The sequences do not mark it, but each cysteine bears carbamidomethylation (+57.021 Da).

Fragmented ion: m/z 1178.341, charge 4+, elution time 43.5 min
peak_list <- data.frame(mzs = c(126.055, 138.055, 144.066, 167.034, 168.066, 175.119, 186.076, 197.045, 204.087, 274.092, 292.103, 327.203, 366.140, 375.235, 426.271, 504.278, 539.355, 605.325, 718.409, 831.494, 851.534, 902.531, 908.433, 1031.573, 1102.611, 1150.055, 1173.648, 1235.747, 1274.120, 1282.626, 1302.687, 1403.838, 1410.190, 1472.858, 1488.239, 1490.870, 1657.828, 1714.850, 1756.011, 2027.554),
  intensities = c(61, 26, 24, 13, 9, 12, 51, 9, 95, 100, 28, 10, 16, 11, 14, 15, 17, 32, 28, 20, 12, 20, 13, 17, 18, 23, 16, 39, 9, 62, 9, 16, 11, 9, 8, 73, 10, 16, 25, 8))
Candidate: ALAAVLLQALDRPASPPAPSGSQQGPEEEAAEALLTETVR + O-linked sugar of composition HexNAc1Hex1NeuAc1 (+656.228 Da) (site open)
Estimated confidence: 90%
Other candidates: nothing close
Precursor neutral mass: 4709.335 Da
Marked peaks: ox NeuAc-H2O 274.092; ox HexNAc 204.087; b15 1490.870; y25²⁺ 1282.626; ox HexNAc-H2O 186.076; b12 1235.747; y5 605.325; y6 718.409; ox NeuAc 292.103; ox HexNAc fragment 138.055; b18 1756.011; ox HexNAc fragment 144.066; y22²⁺ 1150.055; y8 902.531; y7 831.494; y10 1102.611; y9 1031.573; b6 539.355; ox HexHexNAc 366.140; y11 1173.648; b14 1403.838; y16 1714.850; y4 504.278; b5 426.271; b9 851.534; y1 175.119; y28²⁺ 1410.190; y3 375.235; b4 327.203; y15 1657.828; ox HexNAc-2H2O 168.066; y25-NH3²⁺ 1274.120; y12 1302.687; b15-H2O 1472.858; y29²⁺ 1488.239; Y0²⁺ 2027.554

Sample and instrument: The origin of the sample is Homo sapiens. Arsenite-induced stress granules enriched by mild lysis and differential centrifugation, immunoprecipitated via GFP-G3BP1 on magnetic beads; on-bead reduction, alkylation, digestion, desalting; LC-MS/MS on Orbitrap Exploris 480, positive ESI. Sample details: material: stress granule immunoprecipitate; genotype: FUS P525L; treatment: anti-GFP pull-down (GFP-G3BP1); stress: sodium arsenite 0.5 mM. Proteins were cut into peptides with trypsin. Instrument: Orbitrap Exploris 480, HCD.